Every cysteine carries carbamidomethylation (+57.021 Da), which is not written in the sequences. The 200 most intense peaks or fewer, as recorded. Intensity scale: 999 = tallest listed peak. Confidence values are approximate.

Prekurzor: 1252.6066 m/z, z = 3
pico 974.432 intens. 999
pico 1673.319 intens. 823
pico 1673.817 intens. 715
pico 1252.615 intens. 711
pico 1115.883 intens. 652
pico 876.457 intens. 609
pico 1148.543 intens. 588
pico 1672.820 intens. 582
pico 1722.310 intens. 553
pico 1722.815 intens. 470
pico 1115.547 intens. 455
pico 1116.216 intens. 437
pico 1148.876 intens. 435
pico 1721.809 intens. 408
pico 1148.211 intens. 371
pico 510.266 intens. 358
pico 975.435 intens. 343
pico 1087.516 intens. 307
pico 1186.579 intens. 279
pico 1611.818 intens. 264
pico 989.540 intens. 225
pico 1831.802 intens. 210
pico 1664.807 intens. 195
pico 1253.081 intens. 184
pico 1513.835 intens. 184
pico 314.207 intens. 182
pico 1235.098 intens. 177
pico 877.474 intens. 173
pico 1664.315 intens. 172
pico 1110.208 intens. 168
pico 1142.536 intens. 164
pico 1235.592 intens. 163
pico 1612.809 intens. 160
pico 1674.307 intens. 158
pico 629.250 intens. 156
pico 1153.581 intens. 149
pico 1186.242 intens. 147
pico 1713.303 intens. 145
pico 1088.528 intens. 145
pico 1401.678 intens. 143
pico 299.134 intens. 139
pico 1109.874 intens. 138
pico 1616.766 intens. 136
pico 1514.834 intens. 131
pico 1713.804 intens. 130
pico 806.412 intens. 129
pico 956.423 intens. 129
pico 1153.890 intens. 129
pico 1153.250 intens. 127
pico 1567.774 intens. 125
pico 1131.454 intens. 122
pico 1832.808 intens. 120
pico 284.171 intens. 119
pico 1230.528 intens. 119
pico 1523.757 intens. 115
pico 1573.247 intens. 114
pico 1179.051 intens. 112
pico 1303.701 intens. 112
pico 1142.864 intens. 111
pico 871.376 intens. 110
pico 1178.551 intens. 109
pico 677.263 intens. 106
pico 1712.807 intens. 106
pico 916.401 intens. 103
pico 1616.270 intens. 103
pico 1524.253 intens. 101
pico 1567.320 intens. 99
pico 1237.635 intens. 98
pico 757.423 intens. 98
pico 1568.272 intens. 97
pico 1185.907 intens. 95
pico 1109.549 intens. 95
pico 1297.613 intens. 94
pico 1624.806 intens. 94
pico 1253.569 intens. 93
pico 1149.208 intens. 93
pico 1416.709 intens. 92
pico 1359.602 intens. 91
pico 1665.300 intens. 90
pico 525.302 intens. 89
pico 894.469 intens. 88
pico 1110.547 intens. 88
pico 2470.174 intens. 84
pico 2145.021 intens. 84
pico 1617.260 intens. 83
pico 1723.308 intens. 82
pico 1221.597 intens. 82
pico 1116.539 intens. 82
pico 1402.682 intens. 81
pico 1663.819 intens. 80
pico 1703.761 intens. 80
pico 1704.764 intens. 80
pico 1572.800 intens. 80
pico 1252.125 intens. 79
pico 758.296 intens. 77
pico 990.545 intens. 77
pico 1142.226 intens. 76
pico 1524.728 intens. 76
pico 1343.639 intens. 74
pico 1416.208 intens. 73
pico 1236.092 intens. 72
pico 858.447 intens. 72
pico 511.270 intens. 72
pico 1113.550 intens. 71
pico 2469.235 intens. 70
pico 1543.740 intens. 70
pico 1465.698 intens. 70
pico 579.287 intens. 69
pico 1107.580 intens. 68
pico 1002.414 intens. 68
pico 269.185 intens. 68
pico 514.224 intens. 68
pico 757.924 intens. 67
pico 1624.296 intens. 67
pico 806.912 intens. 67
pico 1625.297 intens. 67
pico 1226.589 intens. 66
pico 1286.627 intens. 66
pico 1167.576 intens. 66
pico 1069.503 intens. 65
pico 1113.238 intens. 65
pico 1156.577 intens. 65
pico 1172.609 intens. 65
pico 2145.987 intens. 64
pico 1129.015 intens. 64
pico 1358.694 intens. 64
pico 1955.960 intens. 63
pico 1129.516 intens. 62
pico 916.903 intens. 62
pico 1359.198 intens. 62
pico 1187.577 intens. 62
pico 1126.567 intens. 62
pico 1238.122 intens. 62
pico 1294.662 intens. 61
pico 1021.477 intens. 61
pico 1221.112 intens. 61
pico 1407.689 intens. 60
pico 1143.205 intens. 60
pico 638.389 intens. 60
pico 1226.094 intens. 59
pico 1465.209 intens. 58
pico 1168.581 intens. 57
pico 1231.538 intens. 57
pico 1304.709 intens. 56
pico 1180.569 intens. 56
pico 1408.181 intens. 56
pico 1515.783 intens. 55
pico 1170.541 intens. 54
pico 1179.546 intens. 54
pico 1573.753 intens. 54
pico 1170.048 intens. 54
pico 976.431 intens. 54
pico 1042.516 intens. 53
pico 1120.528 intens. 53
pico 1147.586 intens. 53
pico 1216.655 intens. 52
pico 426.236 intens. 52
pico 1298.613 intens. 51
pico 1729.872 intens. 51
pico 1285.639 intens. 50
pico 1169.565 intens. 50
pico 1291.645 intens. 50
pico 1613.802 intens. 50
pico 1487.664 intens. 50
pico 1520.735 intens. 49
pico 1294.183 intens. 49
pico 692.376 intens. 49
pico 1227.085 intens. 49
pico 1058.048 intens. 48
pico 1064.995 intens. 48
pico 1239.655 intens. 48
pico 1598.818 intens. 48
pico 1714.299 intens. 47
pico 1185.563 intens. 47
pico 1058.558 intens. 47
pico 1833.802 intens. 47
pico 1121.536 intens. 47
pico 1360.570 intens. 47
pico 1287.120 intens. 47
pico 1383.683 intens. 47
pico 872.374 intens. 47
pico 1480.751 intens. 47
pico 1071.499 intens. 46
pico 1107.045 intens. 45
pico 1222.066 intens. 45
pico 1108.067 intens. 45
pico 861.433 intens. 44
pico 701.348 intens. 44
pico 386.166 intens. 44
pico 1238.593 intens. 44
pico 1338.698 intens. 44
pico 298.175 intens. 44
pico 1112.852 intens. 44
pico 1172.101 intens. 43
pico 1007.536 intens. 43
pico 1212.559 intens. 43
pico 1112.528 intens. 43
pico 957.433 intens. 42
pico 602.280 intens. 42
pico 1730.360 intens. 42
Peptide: SLLPNSSQDELMEVEKSEQPLSQVLPSLS[Phospho]PEHK
Confidence: 0.99
PTMs: phosphorylation on S29; Chemical formula: C158H260N41O60PS; Theoretical neutral mass: 3754.8013 Da; Share of listed intensity explained: 63%; Protein match: Serine/arginine repetitive matrix protein 2 (Srrm2, Q8BTI8); Protein positions: 1188-1220; Measured neutral mass: 3754.798 Da; Residues whose order the peaks leave open: S1-L2, P4-N5, S6-Q8, S17-Q19, P20-L21, P26-L28, P30-E31, H32-K33
Fragment annotation: 284.171 y2, 510.266 y4, 677.263 y5, 974.432 y8, 1087.516 y9, 1401.678 y12, 701.348 y12++, 1611.818 y14, 806.412 y14++, 1955.960 y17, 1042.516 y18++, 1107.045 y19++, 1156.577 y20++, 1221.112 y21++, 1286.627 y22++, 1407.689 y24++, 1465.209 y25++, 1616.270 y28++, 1721.809 y30++, 1148.211 y30+++, 1185.907 y31+++, 314.207 b3, 525.302 b5, 1071.499 b10, 1543.740 b14, 1672.820 b15, 2145.021 b19, 1221.597 b22++, 1285.639 b23++, 579.287 y5-H3PO4, 692.376 y6-H3PO4, 876.457 y8-H3PO4, 956.423 y8-H2O, 989.540 y9-H3PO4, 1069.503 y9-H2O, 1169.565 y10-NH3, 1216.655 y11-H3PO4, 1303.701 y12-H3PO4, 1383.683 y12-H2O, 1513.835 y14-H3PO4, 757.423 y14-H3PO4++, 861.433 y15-H2O++, 1058.048 y19-H3PO4++, 1107.580 y20-H3PO4++, 1147.586 y20-H2O++, 1172.101 y21-H3PO4++, 1237.635 y22-H3PO4++, 1294.183 y23-H3PO4++, 1358.694 y24-H3PO4++, 1416.208 y25-H3PO4++, 1520.735 y26-NH3++, 1523.757 y27-H3PO4++, 1624.296 y29-H3PO4++, 1712.807 y30-H2O++, 1167.576 b11-NH3, 1297.613 b12-H2O, 1112.528 b20-H2O++, 1212.559 b22-H2O++, 1663.819 b30-NH3++, 1252.615 parent+++, 298.175 int(PLS), 299.134 int(PNS), 386.166 int(PNSS), 426.236 int(QPLS), 514.224 int(PNSSQ), 629.250 int(PNSSQD), 638.389 int(PLSQVL), 511.270 y4 M+1, 757.924 y14-H3PO4++ M+1, 806.912 y14++ M+1, 877.474 y8-H3PO4 M+1, 957.433 y8-H2O M+1, 975.435 y8 M+1, 976.431 y8 M+2, 990.545 y9-H3PO4 M+1, 1058.558 y19-H3PO4++ M+1, 1088.528 y9 M+1, 1108.067 y20-H3PO4++ M+1, 1148.543 y30+++ M+1, 1148.876 y30+++ M+2, 1149.208 y30+++ M+3, 1168.581 b11-NH3 M+1, 1172.609 y21-H3PO4++ M+1, 1186.242 y31+++ M+1, 1186.579 y31+++ M+2, 1238.122 y22-H3PO4++ M+1, 1287.120 y22++ M+1, 1298.613 b12-H2O M+1, 1304.709 y12-H3PO4 M+1, 1359.198 y24-H3PO4++ M+1, 1402.682 y12 M+1, 1408.181 y24++ M+1, 1416.709 y25-H3PO4++ M+1, 1465.698 y25++ M+1, 1514.834 y14-H3PO4 M+1, 1524.253 y27-H3PO4++ M+1, 1612.809 y14 M+1, 1613.802 y14 M+2, 1616.766 y28++ M+1, 1617.260 y28++ M+2, 1624.806 y29-H3PO4++ M+1, 1625.297 y29-H3PO4++ M+2, 1664.315 b30-NH3++ M+1, 1664.807 b30-NH3++ M+2, 1665.300 b30-NH3++ M+3, 1673.817 b15 M+1, 1713.303 y30-H2O++ M+1, 1713.804 y30-H2O++ M+2, 1714.299 y30-H2O++ M+3, 1722.310 y30++ M+1, 1722.815 y30++ M+2, 1723.308 y30++ M+3

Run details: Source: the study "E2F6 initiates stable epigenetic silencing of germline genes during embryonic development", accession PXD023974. The biological source of the sample is Mus musculus. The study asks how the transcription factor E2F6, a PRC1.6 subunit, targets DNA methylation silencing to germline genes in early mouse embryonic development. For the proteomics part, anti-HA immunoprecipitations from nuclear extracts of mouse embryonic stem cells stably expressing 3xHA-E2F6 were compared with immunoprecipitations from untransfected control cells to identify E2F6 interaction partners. The instrument was Q Exactive Plus.